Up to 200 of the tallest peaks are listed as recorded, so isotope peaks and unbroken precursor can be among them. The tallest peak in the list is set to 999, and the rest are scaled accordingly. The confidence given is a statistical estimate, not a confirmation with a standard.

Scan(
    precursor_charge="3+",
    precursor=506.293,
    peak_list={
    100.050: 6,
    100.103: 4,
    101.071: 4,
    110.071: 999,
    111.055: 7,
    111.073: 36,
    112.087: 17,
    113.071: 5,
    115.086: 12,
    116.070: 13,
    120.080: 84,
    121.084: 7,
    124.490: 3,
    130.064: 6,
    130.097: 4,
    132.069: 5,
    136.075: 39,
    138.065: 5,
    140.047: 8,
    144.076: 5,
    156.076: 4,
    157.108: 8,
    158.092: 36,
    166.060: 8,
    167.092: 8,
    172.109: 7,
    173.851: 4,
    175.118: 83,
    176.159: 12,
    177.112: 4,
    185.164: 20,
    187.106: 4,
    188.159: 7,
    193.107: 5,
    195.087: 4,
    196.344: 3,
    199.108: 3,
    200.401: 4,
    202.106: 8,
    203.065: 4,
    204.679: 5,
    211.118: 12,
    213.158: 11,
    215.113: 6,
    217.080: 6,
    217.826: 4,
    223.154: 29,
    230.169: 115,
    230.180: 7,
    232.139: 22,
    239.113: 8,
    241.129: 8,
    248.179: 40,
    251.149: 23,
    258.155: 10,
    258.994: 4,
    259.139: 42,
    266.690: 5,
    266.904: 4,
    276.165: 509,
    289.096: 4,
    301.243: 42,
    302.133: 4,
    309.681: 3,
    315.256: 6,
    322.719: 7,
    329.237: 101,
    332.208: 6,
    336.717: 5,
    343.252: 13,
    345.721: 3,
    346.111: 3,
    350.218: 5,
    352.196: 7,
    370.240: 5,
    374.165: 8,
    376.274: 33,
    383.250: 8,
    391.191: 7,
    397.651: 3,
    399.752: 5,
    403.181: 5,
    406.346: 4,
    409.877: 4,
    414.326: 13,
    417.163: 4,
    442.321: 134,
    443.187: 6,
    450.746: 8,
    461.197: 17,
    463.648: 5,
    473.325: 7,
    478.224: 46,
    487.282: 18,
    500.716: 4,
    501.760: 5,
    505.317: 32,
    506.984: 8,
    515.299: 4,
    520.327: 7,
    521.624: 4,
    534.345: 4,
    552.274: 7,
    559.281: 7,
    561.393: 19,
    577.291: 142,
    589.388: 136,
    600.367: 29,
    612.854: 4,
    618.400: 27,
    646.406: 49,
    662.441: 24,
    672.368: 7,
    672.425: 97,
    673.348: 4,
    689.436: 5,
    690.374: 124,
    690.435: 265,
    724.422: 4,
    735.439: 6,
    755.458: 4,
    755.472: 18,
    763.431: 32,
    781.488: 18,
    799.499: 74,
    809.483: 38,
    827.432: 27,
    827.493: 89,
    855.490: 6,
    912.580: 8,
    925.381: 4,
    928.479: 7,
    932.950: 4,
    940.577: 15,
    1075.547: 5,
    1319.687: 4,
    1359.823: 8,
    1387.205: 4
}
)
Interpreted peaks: 175.118 (y1), 276.165 (y2), 391.191 (y3), 478.224 (y4), 577.291 (y5), 690.374 (y6), 827.432 (y7), 928.479 (y8), 1075.547 (y9), 329.237 (b1), 442.321 (b2), 589.388 (b3), 690.435 (b4), 827.493 (b5), 940.577 (b6), 520.327 (b7++), 157.108 (y1-H2O), 158.092 (y1-NH3), 258.155 (y2-H2O), 259.139 (y2-NH3), 374.165 (y3-NH3), 461.197 (y4-NH3), 559.281 (y5-H2O), 672.368 (y6-H2O), 673.348 (y6-NH3), 672.425 (b4-H2O), 809.483 (b5-H2O), 301.243 (a1), 414.326 (a2), 561.393 (a3), 662.441 (a4), 799.499 (a5), 912.580 (a6), 185.164 (int(LV-CO)), 187.106 (int(VS)), 203.065 (int(SD)), 211.118 (int(TH-CO)), 213.158 (int(LV)), 217.080 (int(DT)), 223.154 (int(HL-CO)), 239.113 (int(TH)), 251.149 (int(HL)), 302.133 (int(VSD)), 350.218 (int(HLV)), 352.196 (int(THL)), 403.181 (int(VSDT)), 110.071 (imm. H), 112.087 (imm. R-NH3), 120.080 (imm. F), 230.169 (intact tag), 111.073 (imm. H isotope), 121.084 (imm. F isotope)
Sequence: (tmt)-VIFTHLVSDTR
Estimated probability: 0.99
Mods: a TMT 6/10/11-plex tag on the N-terminus
Chemical formula: C66[13C]4H114N17[15N]O19
Monoisotopic mass: 1515.8612 Da
Intensity explained: 82%
Bonds covered: 10 of 10
Protein match: C2 domain-containing protein (NEMVEDRAFT_v1g86315, A7RLZ1)
Position in protein: 996-1006
Precursor neutral mass: 1515.857 Da
Order not fixed by the main ion series: none

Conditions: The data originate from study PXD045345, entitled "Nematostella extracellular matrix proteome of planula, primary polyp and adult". This sample is of Nematostella vectensis origin. Experimental condition: material: decellularized mesoglea (extracellular matrix). Enzyme used for proteolysis: trypsin. MS/MS acquired on Q Exactive.